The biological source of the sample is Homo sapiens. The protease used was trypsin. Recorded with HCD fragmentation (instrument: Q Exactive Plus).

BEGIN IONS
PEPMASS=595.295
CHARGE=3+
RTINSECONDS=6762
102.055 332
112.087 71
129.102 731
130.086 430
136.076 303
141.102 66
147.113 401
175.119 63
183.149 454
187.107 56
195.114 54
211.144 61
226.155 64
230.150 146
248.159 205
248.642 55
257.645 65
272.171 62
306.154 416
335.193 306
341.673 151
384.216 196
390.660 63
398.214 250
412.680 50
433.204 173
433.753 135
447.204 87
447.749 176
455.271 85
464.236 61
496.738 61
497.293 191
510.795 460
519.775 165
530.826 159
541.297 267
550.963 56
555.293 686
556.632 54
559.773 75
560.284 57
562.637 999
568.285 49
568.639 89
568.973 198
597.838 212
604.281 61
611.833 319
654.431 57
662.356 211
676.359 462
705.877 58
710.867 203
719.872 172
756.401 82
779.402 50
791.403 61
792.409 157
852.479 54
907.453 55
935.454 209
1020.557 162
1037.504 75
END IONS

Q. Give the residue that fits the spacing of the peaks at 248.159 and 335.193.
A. The distance between the peaks is 87.034, which fits the residue mass of serine (S), 87.032.

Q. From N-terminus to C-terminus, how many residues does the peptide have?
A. The peptide is 17 residues long.

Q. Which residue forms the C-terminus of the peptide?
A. Lysine, i.e. K.

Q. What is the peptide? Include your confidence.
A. GRGS[+79.9663]RDALVSGALESTK, confident

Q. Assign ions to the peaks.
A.
102.055  E immonium
112.087  R-17 immonium
129.102  y1-18
130.086  y1-17
147.113  y1
187.107  internal VS
230.150  y2-18
248.159  y2
248.642  b5-98(2+)
306.154  b6-98(2+)
335.193  y3
341.673  b7-98(2+)
390.660  b7(2+)
398.214  b8-98(2+)
447.204  b8(2+)
447.749  b9-98(2+)
464.236  y4
496.738  b9(2+)
519.775  b11-98(2+)
555.293  b12-98(2+)
562.637  precursor-98(3+)
604.281  b12(2+)
611.833  b13-98(2+)
676.359  b14-98(2+)
719.872  b15-98(2+)
792.409  y8

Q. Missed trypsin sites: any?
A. 2, on the C-terminal side of R2 and R5.